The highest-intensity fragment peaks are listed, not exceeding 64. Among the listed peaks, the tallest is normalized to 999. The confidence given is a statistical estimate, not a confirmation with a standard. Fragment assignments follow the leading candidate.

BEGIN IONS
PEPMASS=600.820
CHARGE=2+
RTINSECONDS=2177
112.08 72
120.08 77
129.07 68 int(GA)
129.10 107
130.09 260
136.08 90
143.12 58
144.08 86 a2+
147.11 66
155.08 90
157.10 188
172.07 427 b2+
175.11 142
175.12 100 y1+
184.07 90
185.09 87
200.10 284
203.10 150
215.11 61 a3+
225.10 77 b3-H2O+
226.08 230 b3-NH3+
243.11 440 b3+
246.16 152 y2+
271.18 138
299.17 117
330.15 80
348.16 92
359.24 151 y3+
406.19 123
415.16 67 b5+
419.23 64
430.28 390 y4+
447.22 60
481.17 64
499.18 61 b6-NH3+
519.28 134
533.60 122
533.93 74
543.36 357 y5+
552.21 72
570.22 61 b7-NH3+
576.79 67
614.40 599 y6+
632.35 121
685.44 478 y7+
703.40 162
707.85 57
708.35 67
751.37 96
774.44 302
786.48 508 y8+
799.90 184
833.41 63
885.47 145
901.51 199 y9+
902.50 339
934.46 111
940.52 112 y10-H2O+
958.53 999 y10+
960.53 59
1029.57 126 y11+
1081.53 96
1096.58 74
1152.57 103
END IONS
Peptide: NGAGDTAALALAR (99%)
Modified residues: none; Molecular formula: C49H85N17O18; Neutral mass: 1199.625 Da; Order not fixed by the main ion series: N1-G2

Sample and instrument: Organism(s): Homo sapiens. The experiment used HCD for fragmentation.